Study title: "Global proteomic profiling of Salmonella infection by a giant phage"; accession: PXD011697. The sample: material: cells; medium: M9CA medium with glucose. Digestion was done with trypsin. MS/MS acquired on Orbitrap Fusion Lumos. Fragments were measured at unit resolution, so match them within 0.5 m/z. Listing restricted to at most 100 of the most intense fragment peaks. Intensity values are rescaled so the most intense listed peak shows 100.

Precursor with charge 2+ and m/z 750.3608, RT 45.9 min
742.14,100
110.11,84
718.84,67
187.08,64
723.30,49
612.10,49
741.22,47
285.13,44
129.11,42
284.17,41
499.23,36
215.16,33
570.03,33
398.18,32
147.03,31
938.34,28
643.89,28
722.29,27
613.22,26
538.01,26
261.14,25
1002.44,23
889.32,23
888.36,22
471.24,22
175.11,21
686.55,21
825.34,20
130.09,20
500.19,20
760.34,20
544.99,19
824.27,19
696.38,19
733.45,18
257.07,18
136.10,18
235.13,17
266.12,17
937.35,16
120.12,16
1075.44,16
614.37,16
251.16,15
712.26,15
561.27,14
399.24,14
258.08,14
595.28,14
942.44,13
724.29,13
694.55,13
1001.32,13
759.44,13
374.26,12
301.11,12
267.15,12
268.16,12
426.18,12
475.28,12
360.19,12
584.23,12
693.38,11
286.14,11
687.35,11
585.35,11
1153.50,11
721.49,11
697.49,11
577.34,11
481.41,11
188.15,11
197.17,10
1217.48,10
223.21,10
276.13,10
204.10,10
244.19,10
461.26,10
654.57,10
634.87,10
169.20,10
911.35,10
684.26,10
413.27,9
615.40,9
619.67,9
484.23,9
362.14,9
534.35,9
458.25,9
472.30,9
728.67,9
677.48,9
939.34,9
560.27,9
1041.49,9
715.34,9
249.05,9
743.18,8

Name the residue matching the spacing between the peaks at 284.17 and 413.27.
For a gap of 129.10, the match is glutamate (E), with residue mass 129.04.

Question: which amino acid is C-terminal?
K, that is, lysine.

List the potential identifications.
  TIFHLM[+15.9949]PC[+57.0215]AEHK, 99%

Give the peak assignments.
* 742.14 = precursor-NH3++
* 110.11 = imm(H)
* 187.08 = a2
* 612.10 = b5
* 129.11 = y1-H2O
* 284.17 = y2
* 499.23 = b4
* 215.16 = b2
* 570.03 = y9++
* 147.03 = y1
* 613.22 = b5 M+1
* 888.36 = y7
* 471.24 = a4
* 266.12 = y2-H2O
* 120.12 = imm(F)
* 1001.32 = y8
* 759.44 = b6
* 584.23 = a5
* 197.17 = b2-H2O
* 413.27 = y3
* 484.23 = y4
* 362.14 = b3

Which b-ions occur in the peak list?
b2, b3, b4, b5 and b6.